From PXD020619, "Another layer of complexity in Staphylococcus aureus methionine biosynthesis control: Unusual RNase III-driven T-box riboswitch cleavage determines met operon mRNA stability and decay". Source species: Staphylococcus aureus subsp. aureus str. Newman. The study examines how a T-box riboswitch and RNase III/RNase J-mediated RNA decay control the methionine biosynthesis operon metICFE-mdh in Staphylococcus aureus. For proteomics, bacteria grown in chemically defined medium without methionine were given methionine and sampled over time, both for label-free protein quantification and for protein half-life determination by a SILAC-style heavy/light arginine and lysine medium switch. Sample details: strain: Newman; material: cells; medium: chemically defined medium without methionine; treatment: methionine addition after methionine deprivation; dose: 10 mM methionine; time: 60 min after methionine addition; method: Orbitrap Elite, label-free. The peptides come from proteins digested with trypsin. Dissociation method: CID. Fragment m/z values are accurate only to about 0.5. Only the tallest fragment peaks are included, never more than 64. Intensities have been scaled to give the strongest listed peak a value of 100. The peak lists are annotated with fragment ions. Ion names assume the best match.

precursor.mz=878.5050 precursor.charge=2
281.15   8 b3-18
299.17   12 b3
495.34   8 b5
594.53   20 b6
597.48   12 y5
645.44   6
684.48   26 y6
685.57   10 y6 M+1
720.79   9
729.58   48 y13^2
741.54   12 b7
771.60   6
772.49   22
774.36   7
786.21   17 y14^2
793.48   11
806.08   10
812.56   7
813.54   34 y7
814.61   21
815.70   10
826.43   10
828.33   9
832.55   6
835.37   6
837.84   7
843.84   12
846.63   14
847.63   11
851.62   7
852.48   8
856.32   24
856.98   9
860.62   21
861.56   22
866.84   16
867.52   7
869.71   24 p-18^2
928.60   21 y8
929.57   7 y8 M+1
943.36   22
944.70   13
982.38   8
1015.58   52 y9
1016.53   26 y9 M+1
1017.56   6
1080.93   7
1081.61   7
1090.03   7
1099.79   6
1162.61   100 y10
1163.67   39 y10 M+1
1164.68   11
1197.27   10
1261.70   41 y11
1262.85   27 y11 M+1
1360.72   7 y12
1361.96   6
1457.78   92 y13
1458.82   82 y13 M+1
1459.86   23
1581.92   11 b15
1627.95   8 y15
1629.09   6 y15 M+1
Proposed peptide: KGIPVVFSDESPIVIR
Confidence in the match: very high, 99%
Precursor mass error: +1.4 ppm | Intensity explained: 64% | Bonds covered: 12 of 15 | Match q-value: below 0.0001 | Source protein: HesA/MoeB(Molybdopterin biosynthesis)/ThiF family protein (NWMN_1530, A0A0H3K8V9) | Taxon: Staphylococcus aureus | Observed mass: 1754.995 Da | Order not fixed by the main ion series: P12-I15